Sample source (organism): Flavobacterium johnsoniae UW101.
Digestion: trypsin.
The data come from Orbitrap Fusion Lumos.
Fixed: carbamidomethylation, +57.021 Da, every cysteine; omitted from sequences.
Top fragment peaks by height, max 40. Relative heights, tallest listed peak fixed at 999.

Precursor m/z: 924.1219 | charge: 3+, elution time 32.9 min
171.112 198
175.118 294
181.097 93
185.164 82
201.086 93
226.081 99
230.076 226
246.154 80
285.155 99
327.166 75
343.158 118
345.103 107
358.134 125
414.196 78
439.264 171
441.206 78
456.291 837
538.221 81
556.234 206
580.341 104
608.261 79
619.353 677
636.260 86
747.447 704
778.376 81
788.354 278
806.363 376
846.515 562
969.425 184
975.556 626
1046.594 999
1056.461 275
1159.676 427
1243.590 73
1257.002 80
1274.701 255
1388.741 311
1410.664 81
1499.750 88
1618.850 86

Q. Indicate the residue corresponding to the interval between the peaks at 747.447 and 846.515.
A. The match is valine (V): gap 99.068, residue mass 99.068.

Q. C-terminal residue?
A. Arginine (R)

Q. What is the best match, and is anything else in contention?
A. {"GLNDDKYYSPTQNDLAEVKYPLAR": "99%"}

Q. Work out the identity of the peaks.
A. 1046.594 y9, 456.291 y4, 747.447 y6, 619.353 y5, 975.556 y8, 846.515 y7, 1159.676 y10, 806.363 b7, 1388.741 y12, 175.118 y1, 788.354 b7-H2O, 1056.461 b9, 1274.701 y11, 230.076 int. ND, 556.234 int. PTQND, 171.112 b2, 969.425 b8, 439.264 y4-NH3, 358.134 int. QND, 343.158 int. LND, 345.103 int. NDD, 580.341 y10++, 285.155 b3, 201.086 int. AE, 246.154 y2, 414.196 int. SPTQ, 441.206 int. PTQN, 327.166 int. PTQ

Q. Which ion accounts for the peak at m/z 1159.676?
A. At m/z 1159.676: y10, corresponding to the last 10 residues (LAEVKYPLAR), charge 1+.

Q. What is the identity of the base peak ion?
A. Assignment for m/z 1046.594: y9, i.e. the last 9 residues (AEVKYPLAR), charge 1+.

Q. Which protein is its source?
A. ABC-type phosphate transport system periplasmic component-like protein (Fjoh_0489, A5FMP0), residues 228 to 251.